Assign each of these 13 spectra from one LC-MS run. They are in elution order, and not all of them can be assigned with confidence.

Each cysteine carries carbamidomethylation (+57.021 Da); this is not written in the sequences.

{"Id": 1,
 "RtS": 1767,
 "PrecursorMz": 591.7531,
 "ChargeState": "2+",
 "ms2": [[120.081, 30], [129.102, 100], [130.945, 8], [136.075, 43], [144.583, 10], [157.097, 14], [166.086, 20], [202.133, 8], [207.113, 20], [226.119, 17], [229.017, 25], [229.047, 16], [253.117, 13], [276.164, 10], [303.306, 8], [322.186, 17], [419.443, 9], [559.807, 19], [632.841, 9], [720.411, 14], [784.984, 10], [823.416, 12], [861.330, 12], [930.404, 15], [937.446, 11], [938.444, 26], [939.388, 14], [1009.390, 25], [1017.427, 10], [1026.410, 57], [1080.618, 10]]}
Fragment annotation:
a2	129.102
y9	1026.410
immonium F	120.081
y9-NH3	1009.390
y1	166.086
b3-H2O	226.119
b9	930.404
b2	157.097
y8	939.388
y2	253.117
b10	1017.427
Possible sequences:
1. GVSGDRDENSF | 75%

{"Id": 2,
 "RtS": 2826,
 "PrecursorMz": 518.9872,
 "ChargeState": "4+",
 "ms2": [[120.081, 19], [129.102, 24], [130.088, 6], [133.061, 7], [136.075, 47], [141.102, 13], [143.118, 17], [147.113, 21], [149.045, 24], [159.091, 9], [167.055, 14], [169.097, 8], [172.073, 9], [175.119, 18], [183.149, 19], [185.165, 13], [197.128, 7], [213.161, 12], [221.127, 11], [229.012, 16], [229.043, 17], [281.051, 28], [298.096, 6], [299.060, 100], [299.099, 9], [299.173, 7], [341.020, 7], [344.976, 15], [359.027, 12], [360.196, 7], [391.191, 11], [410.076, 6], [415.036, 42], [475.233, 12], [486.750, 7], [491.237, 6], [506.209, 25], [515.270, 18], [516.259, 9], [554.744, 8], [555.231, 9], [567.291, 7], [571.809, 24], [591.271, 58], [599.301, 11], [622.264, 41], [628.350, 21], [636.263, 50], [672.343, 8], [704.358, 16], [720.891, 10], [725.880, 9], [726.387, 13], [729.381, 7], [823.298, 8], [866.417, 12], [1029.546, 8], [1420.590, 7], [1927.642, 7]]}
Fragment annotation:
y5	591.271
b10²⁺	636.263
immonium Y	136.075
b8²⁺	506.209
y1	175.119
y6	704.358
y3	391.191
b9²⁺	554.744
b2	298.096
Possible sequences:
1. CHLQDHYGPYPLAESER at M+1 | 99%
Matched intensity: 24%
Cleavages seen: 8 of 16
From protein: Connector enhancer of kinase suppressor of ras 2 (CNKSR2, Q8WXI2)
Protein's organism: Homo sapiens

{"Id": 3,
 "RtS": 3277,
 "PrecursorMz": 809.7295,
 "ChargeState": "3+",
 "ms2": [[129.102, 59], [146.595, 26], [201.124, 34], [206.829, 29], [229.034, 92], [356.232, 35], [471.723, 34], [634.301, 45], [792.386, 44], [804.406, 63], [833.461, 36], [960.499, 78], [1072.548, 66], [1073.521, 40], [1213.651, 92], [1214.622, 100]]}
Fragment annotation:
y13	1213.651
y10	960.499
y8	804.406
y1-H2O	129.102
y6	634.301
y17²⁺	833.461
y2-NH3	201.124
Possible sequences:
1. M[Oxidation]GQN[Deamidated]GQEPVKQPGVGVGLADTEAK | 55%

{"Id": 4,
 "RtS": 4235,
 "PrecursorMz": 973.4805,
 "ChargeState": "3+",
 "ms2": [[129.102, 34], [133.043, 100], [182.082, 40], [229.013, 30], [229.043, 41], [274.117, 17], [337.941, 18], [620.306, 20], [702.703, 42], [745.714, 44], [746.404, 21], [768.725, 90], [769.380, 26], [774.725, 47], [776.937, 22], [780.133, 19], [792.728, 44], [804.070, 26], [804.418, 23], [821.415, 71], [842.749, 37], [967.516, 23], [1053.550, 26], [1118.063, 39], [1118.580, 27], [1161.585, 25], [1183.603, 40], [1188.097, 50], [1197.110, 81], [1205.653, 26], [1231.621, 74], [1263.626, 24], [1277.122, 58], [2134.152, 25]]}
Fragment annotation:
immonium C(cam)	133.043
b22²⁺	1197.110
b23²⁺	1277.122
b22-H2O²⁺	1188.097
y1	182.082
b20²⁺	1118.063
b19²⁺	1053.550
b11	1205.653
b21²⁺	1161.585
b17²⁺	967.516
b14²⁺	776.937
b7-H2O	746.404
Possible sequences:
1. NSKPVHTTILNPHIHLMGDESACIAY | 90%
Precursor mass error: -0.6 ppm
Matched intensity: 38%
Cleavages seen: 9 of 25
From protein: Calcium/calmodulin-dependent protein kinase type II subunit alpha (CAMK2A, Q9UQM7)
Protein's organism: Homo sapiens

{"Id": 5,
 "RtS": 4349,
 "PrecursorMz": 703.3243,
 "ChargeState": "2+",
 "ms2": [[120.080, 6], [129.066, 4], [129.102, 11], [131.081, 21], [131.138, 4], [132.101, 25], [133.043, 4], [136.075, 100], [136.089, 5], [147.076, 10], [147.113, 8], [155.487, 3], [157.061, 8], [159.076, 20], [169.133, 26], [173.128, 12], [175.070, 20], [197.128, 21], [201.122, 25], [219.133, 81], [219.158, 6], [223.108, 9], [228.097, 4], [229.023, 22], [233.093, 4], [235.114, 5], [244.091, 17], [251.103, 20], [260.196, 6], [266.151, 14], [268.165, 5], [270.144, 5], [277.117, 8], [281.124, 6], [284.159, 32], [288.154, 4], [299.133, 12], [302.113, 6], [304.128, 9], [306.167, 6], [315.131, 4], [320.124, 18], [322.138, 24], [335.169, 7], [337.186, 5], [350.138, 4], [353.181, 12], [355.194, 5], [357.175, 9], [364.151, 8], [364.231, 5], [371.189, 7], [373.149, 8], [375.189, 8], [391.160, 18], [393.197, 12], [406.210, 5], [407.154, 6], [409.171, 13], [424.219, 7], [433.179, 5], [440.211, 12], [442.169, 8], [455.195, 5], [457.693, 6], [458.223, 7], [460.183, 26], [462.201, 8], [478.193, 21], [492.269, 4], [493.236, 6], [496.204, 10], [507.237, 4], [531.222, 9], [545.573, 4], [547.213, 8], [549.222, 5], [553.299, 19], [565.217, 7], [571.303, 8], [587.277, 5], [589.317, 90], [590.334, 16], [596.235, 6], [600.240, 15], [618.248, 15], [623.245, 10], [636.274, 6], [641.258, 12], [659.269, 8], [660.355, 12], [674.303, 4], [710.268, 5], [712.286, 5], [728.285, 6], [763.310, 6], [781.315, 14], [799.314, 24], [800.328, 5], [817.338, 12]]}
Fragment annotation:
immonium Y	136.075
y6	589.317
y2	219.133
int(PVS)	284.159
int(PV-CO)	169.133
y2-H2O	201.122
y1	132.101
b3	322.138
a2	131.081
int(PV)	197.128
b5-H2O	478.193
b2	159.076
int(YS)	251.103
int(SS)	175.070
b4-H2O	391.160
int(PVS-H2O)	266.151
b4	409.171
b6-H2O	641.258
y4	393.197
y7	660.355
b8	817.338
int(SS-CO)	147.076
b5	496.204
b3-H2O	304.128
int(YS-CO)	223.108
int(SS-H2O)	157.061
y6-H2O	571.303
b6	659.269
y4-H2O	375.189
int(PVSS)	371.189
int(PVSSS)	458.223
y3	306.167
b7-H2O	728.285
int(SAPV)	355.194
int(APV)	268.165
int(YS-H2O)	233.093
y5	492.269
y3-H2O	288.154
Possible sequences:
1. SAYSSYSAPVSSSL | 99%
Precursor mass error: -4.9 ppm
Matched intensity: 59%
Cleavages seen: 12 of 13
From protein: Neurofilament light polypeptide (NEFL, P07196)
Protein's organism: Homo sapiens

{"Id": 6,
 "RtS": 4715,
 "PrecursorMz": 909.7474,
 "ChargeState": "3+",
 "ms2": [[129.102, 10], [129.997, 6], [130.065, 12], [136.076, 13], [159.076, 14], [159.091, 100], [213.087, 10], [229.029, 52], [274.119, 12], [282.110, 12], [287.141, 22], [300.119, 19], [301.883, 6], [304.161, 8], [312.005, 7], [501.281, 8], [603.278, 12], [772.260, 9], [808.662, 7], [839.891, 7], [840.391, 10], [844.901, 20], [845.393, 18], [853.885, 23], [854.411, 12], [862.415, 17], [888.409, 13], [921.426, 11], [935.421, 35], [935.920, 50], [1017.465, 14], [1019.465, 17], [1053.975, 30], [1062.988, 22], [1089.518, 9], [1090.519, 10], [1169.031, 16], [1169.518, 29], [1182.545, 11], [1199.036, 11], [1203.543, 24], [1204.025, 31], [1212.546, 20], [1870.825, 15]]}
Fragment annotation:
immonium W	159.091
b16²⁺+i	935.920
b16²⁺	935.421
b22-NH3²⁺	1204.025
b19-H2O²⁺	1053.975
b22-H2O²⁺	1203.543
b15²⁺	853.885
b19²⁺	1062.988
b22²⁺	1212.546
b15-H2O²⁺	844.901
int(SPD)	300.119
b8-NH3	845.393
b18²⁺	1019.465
b8	862.415
b21²⁺	1169.031
b2	159.076
immonium Y	136.076
int(SW)	274.119
y5	603.278
int(SPD-H2O)	282.110
b10+i	1090.519
y8-H2O	840.391
int(PD)	213.087
b10	1089.518
y2	304.161
Possible sequences:
1. SAARPYSELNYETSHYPASPDSWV | 90%
Precursor mass error: -1.7 ppm
Matched intensity: 68%
Cleavages seen: 9 of 23
From protein: Catenin delta-2 (CTNND2, Q9UQB3)
Protein's organism: Homo sapiens

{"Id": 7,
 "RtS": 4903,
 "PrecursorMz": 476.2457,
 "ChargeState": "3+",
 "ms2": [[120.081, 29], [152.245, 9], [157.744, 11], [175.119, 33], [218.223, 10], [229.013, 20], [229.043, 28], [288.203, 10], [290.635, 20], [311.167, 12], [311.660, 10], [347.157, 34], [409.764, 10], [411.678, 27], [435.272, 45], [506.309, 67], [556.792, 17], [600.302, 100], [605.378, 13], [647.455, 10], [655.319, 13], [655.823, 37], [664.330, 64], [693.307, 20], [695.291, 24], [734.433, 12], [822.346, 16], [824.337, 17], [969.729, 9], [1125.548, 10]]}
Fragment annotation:
y10²⁺	600.302
y4	506.309
y11²⁺	664.330
y3	435.272
y11-NH3²⁺	655.823
y1	175.119
immonium F	120.081
b6	693.307
y9²⁺	556.792
b7	822.346
y5	605.378
y11-H2O²⁺	655.319
y6	734.433
y2	288.203
Possible sequences:
1. VQSLQDEVAFLR and a sodium ion in place of a proton (+21.982 Da), position not fixed by the fragments | 90%
From protein: Neurofilament medium polypeptide (NEFM, P07197)
Protein's organism: Homo sapiens

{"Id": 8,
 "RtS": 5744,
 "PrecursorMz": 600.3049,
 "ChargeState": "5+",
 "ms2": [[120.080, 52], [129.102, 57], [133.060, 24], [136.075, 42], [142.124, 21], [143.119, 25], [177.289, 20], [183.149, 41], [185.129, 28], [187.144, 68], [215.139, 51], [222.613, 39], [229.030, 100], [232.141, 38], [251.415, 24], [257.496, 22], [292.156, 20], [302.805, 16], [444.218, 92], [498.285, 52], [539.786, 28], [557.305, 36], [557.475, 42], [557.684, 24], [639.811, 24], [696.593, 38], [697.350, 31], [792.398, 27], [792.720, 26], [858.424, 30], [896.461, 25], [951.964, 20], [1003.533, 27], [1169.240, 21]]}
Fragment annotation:
y4	444.218
a2	187.144
y9²⁺	498.285
immonium F	120.080
b2	215.139
y24⁵⁺	557.475
y4²⁺	222.613
y2	232.141
y5	557.305
Possible sequences:
1. LTPLEACAHSFFDELRDPNVKLPN[Deamidated]GR | 60%

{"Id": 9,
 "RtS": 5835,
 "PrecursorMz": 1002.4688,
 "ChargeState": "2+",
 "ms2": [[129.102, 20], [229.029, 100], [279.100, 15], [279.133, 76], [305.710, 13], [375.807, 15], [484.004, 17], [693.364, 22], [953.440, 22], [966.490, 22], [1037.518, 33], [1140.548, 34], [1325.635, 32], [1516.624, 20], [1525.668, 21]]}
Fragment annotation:
y2	279.133
b9	1037.518
b6	693.364
b8	966.490
b13	1525.668
Possible sequences:
1. HSNLLQCLAQCAEVTPY | 90%
Precursor mass error: -0.5 ppm
Matched intensity: 37%
Cleavages seen: 5 of 16
From protein: Serine/threonine-protein kinase LMTK1 (AATK, Q6ZMQ8)
Protein's organism: Homo sapiens

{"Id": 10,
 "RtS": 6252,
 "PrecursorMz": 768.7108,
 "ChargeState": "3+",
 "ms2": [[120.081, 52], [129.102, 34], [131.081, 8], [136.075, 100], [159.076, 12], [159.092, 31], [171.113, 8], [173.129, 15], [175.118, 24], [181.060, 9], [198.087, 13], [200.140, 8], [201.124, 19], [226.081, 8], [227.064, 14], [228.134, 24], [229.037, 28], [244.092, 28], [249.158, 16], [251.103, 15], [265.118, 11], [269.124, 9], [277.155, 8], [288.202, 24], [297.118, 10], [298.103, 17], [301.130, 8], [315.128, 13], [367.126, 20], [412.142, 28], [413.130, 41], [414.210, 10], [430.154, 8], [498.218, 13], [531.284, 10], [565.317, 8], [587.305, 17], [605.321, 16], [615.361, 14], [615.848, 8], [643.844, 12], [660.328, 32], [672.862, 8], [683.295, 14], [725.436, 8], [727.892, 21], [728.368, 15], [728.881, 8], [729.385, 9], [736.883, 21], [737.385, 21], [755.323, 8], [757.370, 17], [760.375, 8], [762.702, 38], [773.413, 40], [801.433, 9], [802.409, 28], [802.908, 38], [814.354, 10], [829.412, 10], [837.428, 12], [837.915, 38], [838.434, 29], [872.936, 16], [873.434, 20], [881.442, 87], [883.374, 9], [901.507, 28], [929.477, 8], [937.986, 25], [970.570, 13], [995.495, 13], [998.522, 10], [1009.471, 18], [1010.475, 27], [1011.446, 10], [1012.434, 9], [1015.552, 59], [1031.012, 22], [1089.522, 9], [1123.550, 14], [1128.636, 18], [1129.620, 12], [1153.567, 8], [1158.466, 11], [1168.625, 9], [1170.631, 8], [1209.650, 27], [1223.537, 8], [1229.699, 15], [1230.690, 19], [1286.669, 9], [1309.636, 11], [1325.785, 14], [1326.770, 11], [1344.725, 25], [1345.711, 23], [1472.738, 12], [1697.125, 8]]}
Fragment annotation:
y15²⁺	881.442
y8	1015.552
b4-NH3	413.130
y6	773.413
y13²⁺+i	802.908
y14²⁺	837.915
p-H2O³⁺	762.702
y5	660.328
b4-H2O	412.142
y13²⁺	802.409
y7	901.507
b2	244.092
y16²⁺	937.986
y1	175.118
int(IN)	228.134
y2	288.202
y18²⁺	1031.012
y12²⁺+i	737.385
y12²⁺	736.883
y15-NH3²⁺+i	873.434
int(IS)	201.124
y9	1128.636
b3-NH3	298.103
y15-NH3²⁺	872.936
int(IS-CO)	173.129
y12-NH3²⁺	728.368
b2-NH3	227.064
b7-H2O	683.295
y17²⁺	995.495
b3	315.128
int(SA)	159.076
b11-H2O	1158.466
y8-NH3	998.522
y14-NH3²⁺	829.412
y4	531.284
b3-H2O	297.118
int(SA-CO)	131.081
b4	430.154
b2-H2O	226.081
y16-NH3²⁺	929.477
y11²⁺	672.862
int(IN-CO)	200.140
Possible sequences:
1. QN[Deamidated]ADISAMQDTINKLENELR | 80%
2. Q[Deamidated]NADISAMQDTINKLENELR | 20%
Too few site-determining ions to place the modification firmly.
From protein: Neurofilament light polypeptide (NEFL, P07196)
Protein's organism: Homo sapiens

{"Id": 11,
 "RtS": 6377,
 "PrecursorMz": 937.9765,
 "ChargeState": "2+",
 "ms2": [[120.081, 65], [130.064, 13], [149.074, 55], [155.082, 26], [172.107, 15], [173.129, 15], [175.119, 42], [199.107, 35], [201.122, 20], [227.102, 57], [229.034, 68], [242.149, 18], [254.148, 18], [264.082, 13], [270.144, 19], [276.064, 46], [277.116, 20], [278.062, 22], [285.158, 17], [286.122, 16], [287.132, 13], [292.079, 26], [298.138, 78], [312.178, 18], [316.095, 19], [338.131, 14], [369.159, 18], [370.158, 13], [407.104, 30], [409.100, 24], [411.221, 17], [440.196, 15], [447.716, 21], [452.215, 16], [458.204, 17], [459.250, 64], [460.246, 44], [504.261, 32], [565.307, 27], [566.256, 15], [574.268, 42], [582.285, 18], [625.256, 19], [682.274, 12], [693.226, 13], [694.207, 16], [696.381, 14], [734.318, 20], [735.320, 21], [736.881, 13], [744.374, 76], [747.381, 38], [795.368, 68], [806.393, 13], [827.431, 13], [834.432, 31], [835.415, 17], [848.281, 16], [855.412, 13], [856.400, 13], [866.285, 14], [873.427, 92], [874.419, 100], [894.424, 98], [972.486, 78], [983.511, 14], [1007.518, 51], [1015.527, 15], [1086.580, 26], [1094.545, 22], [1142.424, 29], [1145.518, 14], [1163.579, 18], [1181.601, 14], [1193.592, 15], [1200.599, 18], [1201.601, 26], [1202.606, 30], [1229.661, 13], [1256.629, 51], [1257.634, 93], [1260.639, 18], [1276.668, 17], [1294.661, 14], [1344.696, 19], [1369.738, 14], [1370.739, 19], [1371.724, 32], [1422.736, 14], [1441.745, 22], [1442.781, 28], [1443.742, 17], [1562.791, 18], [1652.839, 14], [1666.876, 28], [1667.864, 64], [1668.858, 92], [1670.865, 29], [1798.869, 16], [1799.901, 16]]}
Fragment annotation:
b9	894.424
b8	795.368
b10	1007.518
b15²⁺	747.381
b10²⁺	504.261
b11	1094.545
b9²⁺	447.716
b6	625.256
b12-H2O	1163.579
b12-H2O²⁺	582.285
b16-H2O	1562.791
b13-H2O	1276.668
b13	1294.661
b14	1422.736
b12	1181.601
b7	682.274
Possible sequences:
1. SHADDVGLVLSSLQASIY | 99%
Precursor mass error: -2.0 ppm
Matched intensity: 16%
Cleavages seen: 10 of 17
From protein: RNA binding protein fox-1 homolog 1 (RBFOX1, Q9NWB1)
Protein's organism: Homo sapiens

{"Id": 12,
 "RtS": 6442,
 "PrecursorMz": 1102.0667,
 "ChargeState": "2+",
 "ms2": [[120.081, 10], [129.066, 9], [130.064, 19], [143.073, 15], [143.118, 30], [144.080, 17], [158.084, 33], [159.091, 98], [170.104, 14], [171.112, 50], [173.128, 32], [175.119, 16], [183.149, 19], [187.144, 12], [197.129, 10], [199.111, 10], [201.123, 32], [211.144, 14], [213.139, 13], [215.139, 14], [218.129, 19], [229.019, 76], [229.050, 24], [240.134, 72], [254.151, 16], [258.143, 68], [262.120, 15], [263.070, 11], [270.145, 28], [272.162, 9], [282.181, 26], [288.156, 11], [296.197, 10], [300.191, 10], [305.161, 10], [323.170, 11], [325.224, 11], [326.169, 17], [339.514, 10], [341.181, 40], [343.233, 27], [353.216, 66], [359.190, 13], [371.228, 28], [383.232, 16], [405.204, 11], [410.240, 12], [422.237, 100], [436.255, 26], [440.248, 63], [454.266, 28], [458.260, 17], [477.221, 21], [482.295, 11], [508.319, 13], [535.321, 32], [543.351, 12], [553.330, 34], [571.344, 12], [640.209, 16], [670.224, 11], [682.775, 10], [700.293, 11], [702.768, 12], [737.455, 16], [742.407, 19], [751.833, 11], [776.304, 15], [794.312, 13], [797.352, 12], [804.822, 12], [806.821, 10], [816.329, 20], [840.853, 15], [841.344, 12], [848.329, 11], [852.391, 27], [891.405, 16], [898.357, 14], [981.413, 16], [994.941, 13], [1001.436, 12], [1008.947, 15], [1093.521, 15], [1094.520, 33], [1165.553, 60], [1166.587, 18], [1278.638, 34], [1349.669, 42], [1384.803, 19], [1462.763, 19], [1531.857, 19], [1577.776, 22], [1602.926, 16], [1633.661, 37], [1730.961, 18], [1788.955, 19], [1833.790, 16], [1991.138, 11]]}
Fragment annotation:
y10	1165.553
y12	1349.669
y11	1278.638
y9	1094.520
y7	852.391
y14	1577.776
y13	1462.763
y8	981.413
y1	175.119
b2	215.139
a2	187.144
b2-H2O	197.129
Possible sequences:
1. TLSNPLDLALALETTN[Deamidated]SLCR | 80%

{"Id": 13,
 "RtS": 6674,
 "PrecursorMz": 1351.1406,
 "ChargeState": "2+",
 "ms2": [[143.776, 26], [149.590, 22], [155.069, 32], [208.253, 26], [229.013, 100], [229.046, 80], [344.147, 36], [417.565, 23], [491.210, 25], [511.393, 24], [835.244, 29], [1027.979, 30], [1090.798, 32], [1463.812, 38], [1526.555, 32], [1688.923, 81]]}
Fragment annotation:
y16	1688.923
b3	344.147
b4	491.210
Possible sequences:
1. DLDFMQDM[Oxidation]PEGLLLDADTFSALVK at M+1 | 45%
2. DLDFM[Oxidation]QDMPEGLLLDADTFSALVK at M+1 | 15%
Too few site-determining ions to place the modification firmly.

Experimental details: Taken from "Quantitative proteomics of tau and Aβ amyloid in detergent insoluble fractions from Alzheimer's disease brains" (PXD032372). Sample organism: Homo sapiens. Sarkosyl-insoluble pellets from frontal cortex of Alzheimer's disease brains were analysed by quantitative proteomics to measure amyloid-beta and tau peptides and their modifications. All runs are from AD brains; there is no control group. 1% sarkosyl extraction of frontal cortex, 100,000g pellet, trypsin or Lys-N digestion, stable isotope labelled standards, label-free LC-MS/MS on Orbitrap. Conditions of this sample: material: frontal cortex; clinical group: Alzheimer's disease. Enzyme: trypsin. Data were collected with HCD fragmentation on Orbitrap Eclipse.